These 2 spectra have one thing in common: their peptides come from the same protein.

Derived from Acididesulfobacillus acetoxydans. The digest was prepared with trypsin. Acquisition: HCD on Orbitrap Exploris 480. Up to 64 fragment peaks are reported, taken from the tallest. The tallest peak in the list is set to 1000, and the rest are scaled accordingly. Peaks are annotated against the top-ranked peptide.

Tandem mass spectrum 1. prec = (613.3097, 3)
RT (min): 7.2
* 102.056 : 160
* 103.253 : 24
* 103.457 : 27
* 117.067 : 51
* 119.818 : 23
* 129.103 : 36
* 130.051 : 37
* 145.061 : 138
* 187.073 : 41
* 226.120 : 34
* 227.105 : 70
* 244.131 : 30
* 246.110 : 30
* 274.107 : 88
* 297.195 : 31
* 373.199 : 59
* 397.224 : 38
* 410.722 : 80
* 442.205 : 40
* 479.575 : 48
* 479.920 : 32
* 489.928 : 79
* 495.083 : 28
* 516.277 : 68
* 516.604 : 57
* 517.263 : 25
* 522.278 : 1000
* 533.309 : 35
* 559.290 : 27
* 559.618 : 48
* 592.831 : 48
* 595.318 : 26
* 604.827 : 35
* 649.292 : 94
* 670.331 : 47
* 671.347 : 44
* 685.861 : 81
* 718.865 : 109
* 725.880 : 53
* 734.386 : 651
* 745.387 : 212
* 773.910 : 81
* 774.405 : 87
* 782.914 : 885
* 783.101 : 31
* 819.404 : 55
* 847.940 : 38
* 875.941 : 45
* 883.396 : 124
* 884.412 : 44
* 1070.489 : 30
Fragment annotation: 533.309 = y4, 745.387 = y6, 373.199 = y6 2+, 592.831 = y10 2+, 685.861 = y12 2+, 734.386 = y13 2+, 782.914 = y14 2+, 522.278 = y14 3+, 875.941 = y16 2+, 145.061 = b2, 274.107 = b3, 129.103 = y1-H2O, 516.277 = y4-NH3, 725.880 = y13-NH3 2+, 773.910 = y14-H2O 2+, 774.405 = y14-NH3 2+, 117.067 = a2, 246.110 = a3, 187.073 = internal GE, 227.105 = internal EP, 102.056 = immonium E
Hits: {"SGEPPADRSPVPDRETK": "99%"}

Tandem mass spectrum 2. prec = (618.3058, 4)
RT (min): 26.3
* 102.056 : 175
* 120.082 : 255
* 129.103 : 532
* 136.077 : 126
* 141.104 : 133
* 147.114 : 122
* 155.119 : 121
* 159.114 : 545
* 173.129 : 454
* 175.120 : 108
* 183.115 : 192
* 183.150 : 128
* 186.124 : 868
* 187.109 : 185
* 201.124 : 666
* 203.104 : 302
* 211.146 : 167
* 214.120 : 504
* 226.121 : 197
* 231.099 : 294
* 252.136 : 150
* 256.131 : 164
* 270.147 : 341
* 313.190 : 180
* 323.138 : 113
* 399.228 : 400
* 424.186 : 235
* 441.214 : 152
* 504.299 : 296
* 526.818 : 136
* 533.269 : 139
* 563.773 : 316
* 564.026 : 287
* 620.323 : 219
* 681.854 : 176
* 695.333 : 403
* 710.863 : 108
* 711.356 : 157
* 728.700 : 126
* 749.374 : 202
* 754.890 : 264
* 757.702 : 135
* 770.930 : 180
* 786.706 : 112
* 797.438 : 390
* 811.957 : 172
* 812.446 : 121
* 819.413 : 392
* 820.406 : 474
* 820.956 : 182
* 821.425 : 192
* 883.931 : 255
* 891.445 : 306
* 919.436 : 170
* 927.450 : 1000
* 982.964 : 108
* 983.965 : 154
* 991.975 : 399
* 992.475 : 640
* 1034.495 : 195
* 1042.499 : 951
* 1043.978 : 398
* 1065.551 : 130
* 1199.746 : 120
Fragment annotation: 175.120 = y1, 620.323 = y5, 749.374 = y6, 820.406 = y7, 891.445 = y8, 754.890 = y13 2+, 819.413 = y14 2+, 883.931 = y15 2+, 927.450 = y16 2+, 991.975 = y17 2+, 1042.499 = y18 2+, 695.333 = y18 3+, 201.124 = b2, 982.964 = y17-H2O 2+, 183.115 = b2-H2O, 270.147 = b3-H2O, 173.129 = a2, 102.056 = immonium E, 120.082 = immonium F, 992.475 = y17 2+ isotope
Hits: {"LSSVTESEEFSRNLAAEGEKMR": "99%"}

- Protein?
  Small acid-soluble spore protein, alpha/beta-type, conserved site (DEACI_0550, A0A8S0W237).

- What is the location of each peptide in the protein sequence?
  SGEPPADRSPVPDRETK (376-392), LSSVTESEEFSRNLAAEGEKMR (520-541).

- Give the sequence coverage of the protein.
  The coverage comes to 39 of 663 residues, or 6%.